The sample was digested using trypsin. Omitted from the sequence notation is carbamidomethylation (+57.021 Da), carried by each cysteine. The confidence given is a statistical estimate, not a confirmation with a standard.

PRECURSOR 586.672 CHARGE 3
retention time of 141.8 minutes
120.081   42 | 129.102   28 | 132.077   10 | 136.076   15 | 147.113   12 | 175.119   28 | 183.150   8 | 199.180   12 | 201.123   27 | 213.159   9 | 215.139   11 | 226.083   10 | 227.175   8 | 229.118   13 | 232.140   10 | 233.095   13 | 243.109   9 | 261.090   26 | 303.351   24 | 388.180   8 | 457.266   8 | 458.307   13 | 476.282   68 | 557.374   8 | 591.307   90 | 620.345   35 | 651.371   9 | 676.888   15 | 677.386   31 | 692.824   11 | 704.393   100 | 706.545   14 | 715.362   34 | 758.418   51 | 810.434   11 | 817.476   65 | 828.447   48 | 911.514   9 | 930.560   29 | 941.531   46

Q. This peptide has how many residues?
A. Residues: 16.

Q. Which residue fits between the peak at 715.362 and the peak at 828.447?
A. Gap: 113.085 | Match: leucine or isoleucine (L/I) | Residue mass: 113.084

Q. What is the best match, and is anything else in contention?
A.
1) VESGKDVIILLDSITR, 99%

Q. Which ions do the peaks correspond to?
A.
- y1, 175.119
- y4, 476.282
- y5, 591.307
- y6, 704.393
- y7, 817.476
- y8, 930.560
- b2, 229.118
- b7, 715.362
- b8, 828.447
- b9, 941.531
- y8-NH3^2, 457.266
- b8-H2O, 810.434
- a2, 201.123
- int II-CO, 199.180
- int VI, 213.159
- int IT, 215.139
- int II, 227.175
- int SGKD, 388.180

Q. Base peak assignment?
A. At m/z 704.393 the ion is y6, which denotes the last 6 residues (LDSITR), charge 1+.

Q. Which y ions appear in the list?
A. y1, y4, y5, y6, y7 and y8.

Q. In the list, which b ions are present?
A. b2, b7, b8 and b9.

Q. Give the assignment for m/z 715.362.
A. At m/z 715.362 the ion is b7, which denotes the first 7 residues (VESGKDV), charge 1+.